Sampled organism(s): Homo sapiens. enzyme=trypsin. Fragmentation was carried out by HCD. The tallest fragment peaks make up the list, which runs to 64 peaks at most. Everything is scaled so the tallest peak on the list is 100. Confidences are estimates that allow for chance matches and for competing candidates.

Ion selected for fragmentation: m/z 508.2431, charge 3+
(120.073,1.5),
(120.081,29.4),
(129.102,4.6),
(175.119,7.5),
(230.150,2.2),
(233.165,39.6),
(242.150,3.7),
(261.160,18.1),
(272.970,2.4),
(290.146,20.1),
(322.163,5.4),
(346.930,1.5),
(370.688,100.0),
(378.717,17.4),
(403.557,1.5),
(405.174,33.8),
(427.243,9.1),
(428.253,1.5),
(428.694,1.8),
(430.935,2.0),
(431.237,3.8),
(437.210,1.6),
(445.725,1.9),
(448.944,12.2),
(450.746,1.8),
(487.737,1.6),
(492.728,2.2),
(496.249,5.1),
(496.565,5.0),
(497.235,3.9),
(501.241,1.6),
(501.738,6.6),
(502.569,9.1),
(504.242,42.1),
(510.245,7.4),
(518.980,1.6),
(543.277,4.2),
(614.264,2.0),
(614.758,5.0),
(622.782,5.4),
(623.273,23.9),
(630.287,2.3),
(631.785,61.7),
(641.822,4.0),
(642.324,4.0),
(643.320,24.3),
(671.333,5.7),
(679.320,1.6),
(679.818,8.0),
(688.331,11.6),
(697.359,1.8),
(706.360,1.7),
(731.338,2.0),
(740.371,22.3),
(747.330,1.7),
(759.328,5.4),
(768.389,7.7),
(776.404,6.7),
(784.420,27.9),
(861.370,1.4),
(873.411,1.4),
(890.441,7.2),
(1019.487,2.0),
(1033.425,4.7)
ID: FLTKGDNNEVDDR
Confidence: 0.99
Competing matches: nothing close
Monoisotopic mass: 1521.7059 Da
Error: +1.0 ppm
Intensity explained: 54%
Residues the ladder does not order: T3-K4, G5-D6
Identified fragments:
120.081  imm(F)
175.119  y1
230.150  TK internal
233.165  a2
261.160  b2
290.146  y2
405.174  y3
437.210  b8-17^2
445.725  b8^2
501.241  b9-18^2
501.738  b9-17^2
502.569  p-17^3
504.242  y4
510.245  b9^2
622.782  y11-18^2
623.273  y11-17^2
631.785  y11^2
679.320  y12-18^2
679.818  y12-17^2
688.331  y12^2
747.330  y6
776.404  b7
861.370  y7
873.411  b8-17
890.441  b8
1019.487  b9
1033.425  y9